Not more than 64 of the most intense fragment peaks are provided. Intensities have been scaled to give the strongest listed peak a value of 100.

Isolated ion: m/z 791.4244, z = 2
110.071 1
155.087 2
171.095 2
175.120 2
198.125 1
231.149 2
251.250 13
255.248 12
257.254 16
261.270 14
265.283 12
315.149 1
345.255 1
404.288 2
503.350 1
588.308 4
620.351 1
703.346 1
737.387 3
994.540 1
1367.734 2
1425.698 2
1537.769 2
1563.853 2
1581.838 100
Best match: [TMTpro]-VVTSSTDTPQSR 0.90
Modifications: a TMTpro tag on the N-terminus
Chemical formula: C59[13C]7H113N17[15N]2O25
Explained intensity: 55%
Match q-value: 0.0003
Precursor neutral mass: 1580.834 Da
Residues whose order the peaks leave open: T3-T6, T8-S11
Explained peaks: y1 175.120, b1 404.288, b2 503.350, y5 588.308, y6 703.346, b7 994.540, precursor 1581.838

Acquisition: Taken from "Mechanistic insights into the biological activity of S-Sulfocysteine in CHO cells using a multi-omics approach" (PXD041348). The biological source of the sample is Cricetulus griseus. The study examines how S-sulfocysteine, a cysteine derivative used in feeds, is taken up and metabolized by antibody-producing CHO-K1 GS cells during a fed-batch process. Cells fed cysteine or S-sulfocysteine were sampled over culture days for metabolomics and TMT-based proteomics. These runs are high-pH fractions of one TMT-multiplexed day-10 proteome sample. Recorded for this sample: run type: fraction series; strain: CHO-K1 GS; material: cells; extract: tryptic peptides, high pH reversed-phase fraction; fraction: fraction 2. Enzymatic digestion was performed using trypsin. The instrument used was timsTOF Pro.